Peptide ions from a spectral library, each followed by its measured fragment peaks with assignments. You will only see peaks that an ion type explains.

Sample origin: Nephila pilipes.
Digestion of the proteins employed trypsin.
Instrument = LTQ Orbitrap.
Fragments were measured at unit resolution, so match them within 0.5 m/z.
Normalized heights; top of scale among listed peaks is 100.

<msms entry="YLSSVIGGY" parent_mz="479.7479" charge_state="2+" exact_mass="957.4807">
<peak_mz>182.09 296.08 409.21 470.53 508.10 532.15 550.12 645.17 663.11 720.30</peak_mz>
<rel>13 44 40 5 2 12 56 9 100 5</rel>
<assignment>"y1" "y3" "y4" "parent-H2O^2" "y5" "b5-H2O" "b5" "b6-H2O" "b6" "b7"</assignment>
</msms>
Confidence: 99%